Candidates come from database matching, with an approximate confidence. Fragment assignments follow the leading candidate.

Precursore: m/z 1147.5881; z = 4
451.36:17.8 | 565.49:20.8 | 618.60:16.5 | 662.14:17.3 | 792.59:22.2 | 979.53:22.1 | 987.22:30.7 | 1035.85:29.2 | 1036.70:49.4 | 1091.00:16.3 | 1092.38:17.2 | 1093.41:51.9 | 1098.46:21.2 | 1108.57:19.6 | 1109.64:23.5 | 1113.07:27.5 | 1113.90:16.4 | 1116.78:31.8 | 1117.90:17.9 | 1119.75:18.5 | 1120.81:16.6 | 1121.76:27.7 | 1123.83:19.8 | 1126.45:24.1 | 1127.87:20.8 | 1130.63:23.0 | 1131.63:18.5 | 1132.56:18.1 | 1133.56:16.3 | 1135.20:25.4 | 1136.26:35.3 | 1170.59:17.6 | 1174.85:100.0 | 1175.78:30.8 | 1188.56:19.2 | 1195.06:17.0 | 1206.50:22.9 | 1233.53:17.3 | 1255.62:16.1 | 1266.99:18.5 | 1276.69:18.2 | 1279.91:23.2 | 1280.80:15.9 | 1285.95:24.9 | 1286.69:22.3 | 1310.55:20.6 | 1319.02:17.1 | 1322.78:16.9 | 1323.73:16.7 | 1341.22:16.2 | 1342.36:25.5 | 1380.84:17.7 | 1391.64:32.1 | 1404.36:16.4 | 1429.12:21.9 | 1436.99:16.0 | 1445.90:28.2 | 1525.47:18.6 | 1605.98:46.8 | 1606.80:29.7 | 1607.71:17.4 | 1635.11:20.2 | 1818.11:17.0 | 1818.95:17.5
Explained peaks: 451.36 [y1], 565.49 [y2], 618.60 [b8^2], 792.59 [y5], 1035.85 [b15^2], 1036.70 [y7-18], 1279.91 [b19^2], 1322.78 [b9], 1323.73 [b9 iso1], 1391.64 [a10]
Peptide matches:
1. (+304.21)-YM(+15.99)GSHIPESPLQFYVNYPNSGSVSAYGPGLVYGVANK(+304.21), probability 90%
PTMs: a TMTpro tag on the N-terminus, oxidation on M2 and a TMTpro tag on K37
Bonds covered: 7 of 36
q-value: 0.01
Observed mass: 4586.323 Da

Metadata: Taxon: Homo sapiens. Enzyme: trypsin. Instrument = Orbitrap Fusion Lumos; fragmentation = CID. Fragments were measured at unit resolution, so match them within 0.5 m/z.